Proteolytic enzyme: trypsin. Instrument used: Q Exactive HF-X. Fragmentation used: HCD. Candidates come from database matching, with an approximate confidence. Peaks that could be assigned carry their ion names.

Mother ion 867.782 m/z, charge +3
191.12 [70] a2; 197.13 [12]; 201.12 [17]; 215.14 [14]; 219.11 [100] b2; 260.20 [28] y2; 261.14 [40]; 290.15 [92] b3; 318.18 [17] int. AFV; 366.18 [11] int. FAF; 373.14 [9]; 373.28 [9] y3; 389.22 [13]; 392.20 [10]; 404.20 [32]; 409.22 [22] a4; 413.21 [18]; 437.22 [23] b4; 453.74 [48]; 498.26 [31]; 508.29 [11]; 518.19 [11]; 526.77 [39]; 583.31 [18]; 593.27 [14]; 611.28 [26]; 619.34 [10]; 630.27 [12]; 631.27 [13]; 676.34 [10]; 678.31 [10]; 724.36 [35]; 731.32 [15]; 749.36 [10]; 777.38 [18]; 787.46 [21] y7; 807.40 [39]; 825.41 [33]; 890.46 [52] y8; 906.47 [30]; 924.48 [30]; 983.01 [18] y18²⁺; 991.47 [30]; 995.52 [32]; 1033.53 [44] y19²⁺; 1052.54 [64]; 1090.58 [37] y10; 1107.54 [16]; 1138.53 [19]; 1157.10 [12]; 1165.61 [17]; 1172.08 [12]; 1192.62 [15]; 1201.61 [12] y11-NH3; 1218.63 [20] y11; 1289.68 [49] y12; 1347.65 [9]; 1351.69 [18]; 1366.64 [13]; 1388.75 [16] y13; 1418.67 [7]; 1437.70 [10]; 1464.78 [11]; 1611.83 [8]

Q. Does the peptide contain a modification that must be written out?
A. No, there is none to report.

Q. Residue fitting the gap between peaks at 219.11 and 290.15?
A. The gap comes to 71.04. The residue that fits is alanine (A), residue mass 71.04.

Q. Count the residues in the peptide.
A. 24 residues long.

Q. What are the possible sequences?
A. AFAFVTFADDKVAQSLCGEDLIIK
Match confidence: 0.99
Probably co-isolated: HSEASVLTVAGLADLFTKENEELE/3 at m/z 868.10, with y2 261.14, b6 611.28, b7 724.36, b8 825.41, b9 924.48, b10 995.52, b11 1052.54, y9 1138.53, b12 1165.61, b14 1351.69, y11 1366.64, b15 1464.78, b16 1611.83